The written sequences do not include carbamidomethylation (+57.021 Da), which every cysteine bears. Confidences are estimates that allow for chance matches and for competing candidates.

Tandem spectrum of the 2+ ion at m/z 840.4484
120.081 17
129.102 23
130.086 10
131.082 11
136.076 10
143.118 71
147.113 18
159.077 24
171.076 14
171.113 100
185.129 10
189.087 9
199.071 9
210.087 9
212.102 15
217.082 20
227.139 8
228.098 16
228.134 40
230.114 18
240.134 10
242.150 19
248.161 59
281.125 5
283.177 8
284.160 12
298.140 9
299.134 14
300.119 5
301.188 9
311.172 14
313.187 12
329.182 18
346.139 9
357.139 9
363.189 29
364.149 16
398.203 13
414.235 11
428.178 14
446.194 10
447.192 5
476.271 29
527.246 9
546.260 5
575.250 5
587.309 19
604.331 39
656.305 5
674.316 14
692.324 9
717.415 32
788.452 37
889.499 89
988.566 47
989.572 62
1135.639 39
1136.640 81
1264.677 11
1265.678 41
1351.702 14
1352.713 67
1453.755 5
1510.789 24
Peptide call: VAGTSEFVTAIQLDTK 99%
PTMs: none; Chemical formula: C74H122N18O26; Monoisotopic mass: 1678.8778 Da; Precursor mass error: +2.7 ppm; Backbone bonds with an ion: 14 of 15; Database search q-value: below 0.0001; Protein match: Polyribonucleotide nucleotidyltransferase (pnp, A0AAJ5SH08); Residues: 540-555; Order taken from the database: V1-A2
Annotated peaks:
| m/z | ion |
|---|---|
| 120.08 | imm F |
| 129.10 | y1-H2O |
| 130.09 | y1-NH3 |
| 131.08 | int(GT-CO) |
| 143.12 | a2 |
| 147.11 | y1 |
| 159.08 | int(GT) |
| 171.08 | int(TS-H2O) |
| 171.11 | b2 |
| 185.13 | int(AI) |
| 189.09 | int(TS) |
| 199.07 | int(SE-H2O) |
| 212.10 | int(AGT-H2O) |
| 217.08 | int(SE) |
| 228.13 | b3 |
| 230.11 | int(AGT) |
| 242.15 | int(IQ) |
| 248.16 | y2 |
| 301.19 | a4 |
| 311.17 | b4-H2O |
| 313.19 | int(AIQ) |
| 329.18 | b4 |
| 346.14 | int(SEF-H2O) |
| 363.19 | y3 |
| 364.15 | int(SEF) |
| 398.20 | b5-H2O |
| 414.24 | int(TAIQ) |
| 476.27 | y4 |
| 527.25 | b6-H2O |
| 587.31 | y5-NH3 |
| 604.33 | y5 |
| 674.32 | b7-H2O |
| 692.32 | b7 |
| 717.42 | y6 |
| 788.45 | y7 |
| 889.50 | y8 |
| 988.57 | y9 |
| 1135.64 | y10 |
| 1264.68 | y11 |
| 1351.70 | y12 |

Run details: Sample: Microbacterium sp. Conditions of this sample: strain: HG3. Enzyme used for proteolysis: trypsin. The data come from Q Exactive HF.